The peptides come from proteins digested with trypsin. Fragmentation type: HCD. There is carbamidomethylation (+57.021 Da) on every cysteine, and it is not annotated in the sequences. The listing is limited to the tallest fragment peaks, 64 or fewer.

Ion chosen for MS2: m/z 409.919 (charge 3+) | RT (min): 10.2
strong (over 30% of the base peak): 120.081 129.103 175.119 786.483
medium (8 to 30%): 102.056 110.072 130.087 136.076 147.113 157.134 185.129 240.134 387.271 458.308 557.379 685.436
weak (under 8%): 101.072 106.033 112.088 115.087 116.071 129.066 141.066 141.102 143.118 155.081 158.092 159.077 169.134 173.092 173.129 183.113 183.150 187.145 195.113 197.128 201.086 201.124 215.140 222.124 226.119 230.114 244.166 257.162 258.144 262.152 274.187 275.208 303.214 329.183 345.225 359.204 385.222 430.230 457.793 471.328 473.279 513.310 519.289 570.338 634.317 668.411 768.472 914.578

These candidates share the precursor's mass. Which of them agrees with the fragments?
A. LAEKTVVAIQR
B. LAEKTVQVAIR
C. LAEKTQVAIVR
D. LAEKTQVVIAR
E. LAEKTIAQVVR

C = LAEKTQVAIVR. How many b and y ions does each candidate match? 6 for A, 7 for B, 10 for C, 8 for D and 7 for E.

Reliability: 99%
Annotation:
101.072 immonium Q
102.056 immonium E
112.088 immonium R-NH3
157.134 a2
158.092 y1-NH3
175.119 y1
185.129 b2
257.162 y2-NH3
274.187 y2
329.183 int. AEK
387.271 y3
430.230 int. AEKT
457.793 y8++
458.308 y4
513.310 y9-H2O++
557.379 y5
668.411 y6-NH3
685.436 y6
768.472 y7-H2O
786.483 y7
914.578 y8